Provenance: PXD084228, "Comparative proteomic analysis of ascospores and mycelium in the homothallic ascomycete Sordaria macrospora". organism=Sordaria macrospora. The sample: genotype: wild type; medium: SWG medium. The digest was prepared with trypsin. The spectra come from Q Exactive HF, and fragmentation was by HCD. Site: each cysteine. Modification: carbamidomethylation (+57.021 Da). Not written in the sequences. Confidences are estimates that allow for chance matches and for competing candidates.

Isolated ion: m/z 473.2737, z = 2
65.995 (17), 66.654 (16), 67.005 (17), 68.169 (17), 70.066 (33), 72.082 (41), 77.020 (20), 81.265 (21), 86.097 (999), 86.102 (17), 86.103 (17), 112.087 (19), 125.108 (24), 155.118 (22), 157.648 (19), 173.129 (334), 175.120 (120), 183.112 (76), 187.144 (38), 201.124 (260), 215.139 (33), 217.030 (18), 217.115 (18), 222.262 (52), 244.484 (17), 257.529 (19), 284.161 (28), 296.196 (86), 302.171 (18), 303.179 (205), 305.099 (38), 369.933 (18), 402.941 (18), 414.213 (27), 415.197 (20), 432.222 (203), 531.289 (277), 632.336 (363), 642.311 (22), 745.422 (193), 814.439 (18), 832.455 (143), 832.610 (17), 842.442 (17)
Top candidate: LSLTVEGAR [firm, 99%]
Mods: none; Molecular formula: C40H72N12O14; Calculated mass: 944.5291 Da; Error: +4.0 ppm; Share of listed intensity explained: 88%; Bonds covered: 7 of 8; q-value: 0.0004; Protein: Importin N-terminal domain-containing protein (SMACR_04697, A0A8S8ZN91); Precursor neutral mass: 944.533 Da; Residues whose order the peaks leave open: G7-A8
Fragment assignments:
72.082: Imm-V
86.097: Imm-L/I
112.087: Imm-R-NH3
173.129: a2+
175.120: y1+
183.112: b2-H2O+
187.144: internal-LT-CO
201.124: b2+
215.139: internal-LT
284.161: internal-SLT-H2O
296.196: b3-H2O+
302.171: internal-SLT
303.179: y3+
414.213: y4-H2O+
415.197: y4-NH3+
432.222: y4+
531.289: y5+
632.336: y6+
745.422: y7+
814.439: y8-H2O+
832.455: y8+